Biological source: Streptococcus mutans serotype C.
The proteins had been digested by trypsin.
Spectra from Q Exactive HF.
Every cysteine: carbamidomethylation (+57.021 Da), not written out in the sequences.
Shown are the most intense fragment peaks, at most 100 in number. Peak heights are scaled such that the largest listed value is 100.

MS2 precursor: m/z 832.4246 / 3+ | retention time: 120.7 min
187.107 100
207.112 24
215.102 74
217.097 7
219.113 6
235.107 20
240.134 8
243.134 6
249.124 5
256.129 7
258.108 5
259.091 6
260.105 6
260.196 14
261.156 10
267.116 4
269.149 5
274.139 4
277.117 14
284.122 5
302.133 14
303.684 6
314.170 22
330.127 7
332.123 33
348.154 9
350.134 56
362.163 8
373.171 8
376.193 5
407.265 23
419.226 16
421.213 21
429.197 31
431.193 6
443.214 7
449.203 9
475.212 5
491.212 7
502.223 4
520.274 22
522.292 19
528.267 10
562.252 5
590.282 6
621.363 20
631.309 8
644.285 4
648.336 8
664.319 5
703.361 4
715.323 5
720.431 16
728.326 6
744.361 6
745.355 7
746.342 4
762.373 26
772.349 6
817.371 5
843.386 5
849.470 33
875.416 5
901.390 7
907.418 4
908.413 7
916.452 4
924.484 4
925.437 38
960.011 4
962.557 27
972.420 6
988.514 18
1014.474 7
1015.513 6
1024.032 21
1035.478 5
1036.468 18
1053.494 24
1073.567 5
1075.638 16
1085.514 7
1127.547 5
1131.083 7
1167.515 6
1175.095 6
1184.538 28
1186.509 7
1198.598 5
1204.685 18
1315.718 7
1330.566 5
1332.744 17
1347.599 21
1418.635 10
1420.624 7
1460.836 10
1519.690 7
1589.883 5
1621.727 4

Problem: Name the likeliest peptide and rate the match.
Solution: FSDVAGAEEEKQELIEVVDFLK (0.99)

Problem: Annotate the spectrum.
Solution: 207.112 [a2+], 217.097 [b2-H2O+], 235.107 [b2+], 258.108 [internal GAE], 260.196 [y2+], 284.122 [internal SDV-H2O], 302.133 [internal SDV], 330.127 [internal AEE], 332.123 [b3-H2O+], 350.134 [b3+], 373.171 [internal SDVA], 407.265 [y3+], 431.193 [b4-H2O+], 443.214 [internal EVVD], 449.203 [b4+], 502.223 [b5-H2O+], 522.292 [y4+], 621.363 [y5+], 720.431 [y6+], 849.470 [y7+], 924.484 [y15++], 960.011 [y16++], 962.557 [y8+], 988.514 [y17++], 1015.513 [y18-NH3++], 1024.032 [y18++], 1073.567 [y19++], 1075.638 [y9+], 1131.083 [y20++], 1204.685 [y10+], 1315.718 [y11-NH3+], 1332.744 [y11+], 1420.624 [b13+], 1460.836 [y12+], 1589.883 [y13+]
Looks chimeric with: DVVDVFEATTAYMQYNQTGTNK, 3+, precursor 832.38. Ions: 215.102 [b2+], 261.156 [y2+], 314.170 [b3+], 419.226 [y4+], 429.197 [b4+], 520.274 [y5+], 528.267 [b5+], 762.373 [y7+], 875.416 [b8+], 925.437 [y8+], 1053.494 [y9+], 1184.538 [y10+], 1347.599 [y11+], 1418.635 [y12+], 1519.690 [y13+]